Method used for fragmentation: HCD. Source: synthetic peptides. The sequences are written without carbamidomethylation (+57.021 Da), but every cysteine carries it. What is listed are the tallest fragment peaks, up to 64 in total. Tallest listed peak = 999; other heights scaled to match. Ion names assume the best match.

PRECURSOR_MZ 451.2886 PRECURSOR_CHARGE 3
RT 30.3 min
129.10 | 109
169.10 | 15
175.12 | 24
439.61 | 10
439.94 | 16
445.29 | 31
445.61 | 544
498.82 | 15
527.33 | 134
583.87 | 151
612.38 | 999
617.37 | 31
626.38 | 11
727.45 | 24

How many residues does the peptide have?
Length: 12 residues.

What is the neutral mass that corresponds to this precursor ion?
1350.844 Da [(m/z − 1.00728) × 3].

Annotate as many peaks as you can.
175.12 is y1 +R; 727.45 is y6; 498.82 is y8^2 +LR; 527.33 is y9^2 +G; 583.87 is y10^2 +L; 612.38 is y11^2 +G; 169.10 is b2-17; 445.29 is parent-18^3; 445.61 is parent-17^3

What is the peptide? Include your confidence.
KGLGLRPQTLLR
P(correct): 0.99

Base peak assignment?
The peak at m/z 612.38 comes from y11^2, that is, the last 11 residues (GLGLRPQTLLR), charge 2+.

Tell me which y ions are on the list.
y1, y6, y8, y9, y10 and y11.

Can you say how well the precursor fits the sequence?
A theoretical m/z of 451.2893 puts the error at -1.5 ppm.